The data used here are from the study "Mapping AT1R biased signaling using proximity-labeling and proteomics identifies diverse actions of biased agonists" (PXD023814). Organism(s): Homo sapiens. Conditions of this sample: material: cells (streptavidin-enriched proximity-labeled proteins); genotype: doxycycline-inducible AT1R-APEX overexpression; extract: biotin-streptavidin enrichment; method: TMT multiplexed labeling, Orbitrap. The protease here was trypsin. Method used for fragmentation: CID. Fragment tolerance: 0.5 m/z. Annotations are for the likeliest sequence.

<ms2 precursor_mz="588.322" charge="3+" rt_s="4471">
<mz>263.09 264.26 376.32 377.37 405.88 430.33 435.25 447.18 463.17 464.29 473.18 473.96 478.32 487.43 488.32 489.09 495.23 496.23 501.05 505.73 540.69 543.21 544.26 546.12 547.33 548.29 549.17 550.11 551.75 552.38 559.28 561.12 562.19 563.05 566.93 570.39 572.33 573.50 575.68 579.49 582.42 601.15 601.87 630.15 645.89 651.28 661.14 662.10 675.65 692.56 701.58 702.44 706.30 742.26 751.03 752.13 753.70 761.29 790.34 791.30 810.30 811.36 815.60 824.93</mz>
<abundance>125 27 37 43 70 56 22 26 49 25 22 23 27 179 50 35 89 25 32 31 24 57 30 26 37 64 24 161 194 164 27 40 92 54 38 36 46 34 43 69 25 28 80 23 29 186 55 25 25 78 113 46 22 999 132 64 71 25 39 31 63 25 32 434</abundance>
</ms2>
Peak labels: 742.26 is b12-18^2+, 824.93 is b13^2+, 551.75 is b8^2+, 651.28 is b10^2+, 487.43 is b7^2+, 751.03 is b12^2+, 263.09 is y2, 701.58 is b11^2+, 562.19 is y5, 810.30 is b6, 430.33 is b2, 463.17 is y4, 790.34 is y7, 811.36 is b6 isotope
Possible identities:
  (+229.16)-VTPPEGYEVVTVFP [90%]
Mods: a TMT 6/10/11-plex tag on the N-terminus
Formula: C81[13C]4H128N15[15N]O24
Source protein: PDZ and LIM domain protein 1 (PDLIM1, O00151)
Position in protein: 315-328
Protein's organism: Homo sapiens
Neutral mass: 1761.944 Da
Residues whose order the peaks leave open: V1-T2, P3-G6